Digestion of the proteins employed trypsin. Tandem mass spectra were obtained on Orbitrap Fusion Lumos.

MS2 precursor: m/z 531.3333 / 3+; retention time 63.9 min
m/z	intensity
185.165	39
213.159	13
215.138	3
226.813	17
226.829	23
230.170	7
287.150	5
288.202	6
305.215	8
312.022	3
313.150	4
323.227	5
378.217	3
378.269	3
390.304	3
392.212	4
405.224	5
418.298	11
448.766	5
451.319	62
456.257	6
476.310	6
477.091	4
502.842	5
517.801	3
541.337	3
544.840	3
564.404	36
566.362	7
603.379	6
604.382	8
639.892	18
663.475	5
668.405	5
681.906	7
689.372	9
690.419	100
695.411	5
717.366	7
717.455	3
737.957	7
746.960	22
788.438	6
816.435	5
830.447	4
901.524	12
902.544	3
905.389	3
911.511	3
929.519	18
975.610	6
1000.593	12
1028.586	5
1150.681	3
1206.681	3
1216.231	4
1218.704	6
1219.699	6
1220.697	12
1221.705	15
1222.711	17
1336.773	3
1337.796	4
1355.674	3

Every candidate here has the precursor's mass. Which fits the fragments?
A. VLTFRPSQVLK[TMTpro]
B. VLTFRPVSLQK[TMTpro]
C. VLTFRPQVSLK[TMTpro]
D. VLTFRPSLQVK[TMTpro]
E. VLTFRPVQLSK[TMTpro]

A. The number of matched b and y ions is 11 for A, 7 for B, 9 for C, 7 for D and 7 for E.

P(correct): 99%
Ion assignments:
451.319 y1
564.404 y2
663.475 y3
975.610 y6
566.362 y7 2+
639.892 y8 2+
690.419 y9 2+
746.960 y10 2+
213.159 b2
929.519 b8
1028.586 b9
681.906 y9-NH3 2+
737.957 y10-H2O 2+
911.511 b8-H2O
456.257 b8-H2O 2+
185.165 a2
901.524 a8
1000.593 a9
215.138 LT internal
313.150 PSQ internal
405.224 TFR internal
305.215 intact tag